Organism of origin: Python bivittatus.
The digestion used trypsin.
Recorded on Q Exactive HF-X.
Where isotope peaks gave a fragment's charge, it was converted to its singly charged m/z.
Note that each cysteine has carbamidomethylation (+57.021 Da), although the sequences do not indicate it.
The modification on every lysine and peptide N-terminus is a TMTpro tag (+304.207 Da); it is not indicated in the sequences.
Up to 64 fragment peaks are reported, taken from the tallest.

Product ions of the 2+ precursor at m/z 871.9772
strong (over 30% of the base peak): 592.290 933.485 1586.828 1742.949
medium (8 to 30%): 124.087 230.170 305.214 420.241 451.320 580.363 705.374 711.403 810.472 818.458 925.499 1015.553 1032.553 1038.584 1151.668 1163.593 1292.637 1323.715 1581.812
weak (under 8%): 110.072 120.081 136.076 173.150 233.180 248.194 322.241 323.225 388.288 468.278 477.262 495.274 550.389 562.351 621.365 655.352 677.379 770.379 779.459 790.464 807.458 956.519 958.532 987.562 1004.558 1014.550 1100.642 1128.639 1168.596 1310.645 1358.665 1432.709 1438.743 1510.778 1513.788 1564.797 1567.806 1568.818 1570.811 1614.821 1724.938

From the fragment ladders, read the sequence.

With a charge of 2+, the precursor at m/z 871.9772 amounts to 1741.940 Da as a neutral molecule.

y ladder as read from the C-terminus, with water plus a proton (19.018) as the base:
y1 451.320: +432.302 = K(+304.21)
y2 580.363: +129.043 = E
y3 711.403: +131.040 = M
y4 810.472: +99.069 = V
y5 925.499: +115.027 = D
y6 1038.584: +113.085 = L/I
y7 1151.668: +113.084 = L/I
y9 1323.715: +172.047 = a gap that may be D + G (this step gives no order)
MH+ exceeds the last y ion by 419.23, corresponding to D with the terminal +304.21

b series, N-terminal residue first, counted from a proton (1.007):
b1 420.241: +419.234 = D with the terminal +304.21
b2 477.262: +57.021 = G
b3 592.290: +115.028 = D
b4 705.374: +113.084 = L/I
b5 818.458: +113.084 = L/I
b6 933.485: +115.027 = D
b7 1032.553: +99.068 = V
b8 1163.593: +131.040 = M
b9 1292.637: +129.044 = E
From: last b ion; to: whole peptide (MH+ - H2O); difference: 432.30 = K(+304.21)

DGDIIDVMEK matches; calculated mass 1741.942 Da. The ladders do not distinguish L from I.

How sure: 0.99
Ions assigned: 305.21 = tag ion, 420.24 = b1+, 451.32 = y1+, 477.26 = b2+, 562.35 = y2-H2O+, 580.36 = y2+, 592.29 = b3+, 677.38 = a4+, 705.37 = b4+, 711.40 = y3+, 790.46 = a5+, 810.47 = y4+, 818.46 = b5+, 925.50 = y5+, 933.49 = b6+, 1004.56 = a7+, 1014.55 = b7-H2O+, 1032.55 = b7+, 1038.58 = y6+, 1151.67 = y7+, 1163.59 = b8+, 1292.64 = b9+, 1323.72 = y9+, 1742.95 = precursor+